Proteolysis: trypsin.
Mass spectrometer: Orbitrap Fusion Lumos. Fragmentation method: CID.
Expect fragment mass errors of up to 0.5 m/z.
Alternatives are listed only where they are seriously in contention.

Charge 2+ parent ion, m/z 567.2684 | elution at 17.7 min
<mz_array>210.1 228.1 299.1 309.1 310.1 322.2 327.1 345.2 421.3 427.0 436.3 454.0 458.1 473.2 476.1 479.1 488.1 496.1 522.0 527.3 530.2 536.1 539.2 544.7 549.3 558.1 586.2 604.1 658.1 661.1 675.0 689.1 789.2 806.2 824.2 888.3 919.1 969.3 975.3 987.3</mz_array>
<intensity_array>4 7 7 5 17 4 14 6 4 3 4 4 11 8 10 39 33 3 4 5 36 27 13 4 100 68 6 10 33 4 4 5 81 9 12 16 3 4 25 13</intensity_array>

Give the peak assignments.
310.1 (y2) | 473.2 (y3) | 530.2 (y4) | 658.1 (y5) | 789.2 (y6) | 888.3 (y7) | 975.3 (y8) | 488.1 (y8^2+) | 539.2 (y9^2+) | 345.2 (b4) | 476.1 (b5) | 604.1 (b6) | 661.1 (b7) | 824.2 (b8) | 987.3 (b9) | 228.1 (b3-H2O) | 327.1 (b4-H2O) | 458.1 (b5-H2O) | 586.2 (b6-H2O) | 806.2 (b8-H2O) | 969.3 (b9-H2O) | 558.1 (parent-H2O^2+)

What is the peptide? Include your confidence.
GTSVMQGYYK 99%

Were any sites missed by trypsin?
Zero missed sites.

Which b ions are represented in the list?
b4, b5, b6, b7, b8 and b9.

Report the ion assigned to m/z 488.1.
The ion y8^2+ accounts for m/z 488.1: the last 8 residues (SVMQGYYK), charge 2+.